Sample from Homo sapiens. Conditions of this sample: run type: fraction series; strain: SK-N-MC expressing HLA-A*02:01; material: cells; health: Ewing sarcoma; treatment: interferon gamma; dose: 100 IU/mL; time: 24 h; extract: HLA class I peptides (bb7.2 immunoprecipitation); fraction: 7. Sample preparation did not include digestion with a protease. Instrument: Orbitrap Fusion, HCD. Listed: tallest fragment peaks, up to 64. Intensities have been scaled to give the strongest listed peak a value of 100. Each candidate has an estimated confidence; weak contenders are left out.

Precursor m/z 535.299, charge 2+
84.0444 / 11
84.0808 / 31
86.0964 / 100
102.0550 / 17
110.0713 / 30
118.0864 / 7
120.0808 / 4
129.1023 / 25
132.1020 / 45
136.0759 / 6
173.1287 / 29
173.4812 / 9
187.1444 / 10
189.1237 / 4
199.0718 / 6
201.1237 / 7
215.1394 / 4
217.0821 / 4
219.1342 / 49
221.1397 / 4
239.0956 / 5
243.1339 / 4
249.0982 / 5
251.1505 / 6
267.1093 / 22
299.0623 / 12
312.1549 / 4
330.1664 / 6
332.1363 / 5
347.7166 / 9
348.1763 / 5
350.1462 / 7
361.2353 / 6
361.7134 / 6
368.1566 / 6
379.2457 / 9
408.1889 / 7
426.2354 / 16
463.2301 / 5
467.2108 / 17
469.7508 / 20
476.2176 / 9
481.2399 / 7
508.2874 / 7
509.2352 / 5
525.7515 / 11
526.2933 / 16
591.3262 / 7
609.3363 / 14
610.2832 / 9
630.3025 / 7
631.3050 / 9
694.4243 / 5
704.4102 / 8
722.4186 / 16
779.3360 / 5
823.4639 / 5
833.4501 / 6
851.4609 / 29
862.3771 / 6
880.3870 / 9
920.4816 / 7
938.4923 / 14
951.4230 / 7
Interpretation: KIHETIESI
Estimated probability: 0.99
Mods: none; Calculated monoisotopic mass: 1068.5815 Da; Intensity explained: 71%; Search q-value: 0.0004; Precursor neutral mass: 1068.583 Da; Residues the ladder does not order: K1-H3
Identified fragments:
84.0444,Imm-E-H2O
84.0808,Imm-K-NH3
86.0964,Imm-L/I
102.0550,Imm-E
110.0713,Imm-H
132.1020,y1
187.1444,int. TI-CO
199.0718,int. ES-H2O
201.1237,y2-H2O
215.1394,int. TI
217.0821,int. ES
219.1342,y2
243.1339,int. IE
249.0982,int. HE-H2O
251.1505,int. IH
267.1093,int. HE
330.1664,y3-H2O
348.1763,y3
350.1462,int. HET-H2O
361.2353,b3-H2O
361.7134,b6++
368.1566,int. HET
379.2457,b3
426.2354,b7++
469.7508,b8++
481.2399,int. IHET
508.2874,b4
526.2933,prec-H2O++
591.3262,b5-H2O
609.3363,b5
694.4243,a6
704.4102,b6-H2O
722.4186,b6
823.4639,a7
833.4501,b7-H2O
851.4609,b7
920.4816,b8-H2O
938.4923,b8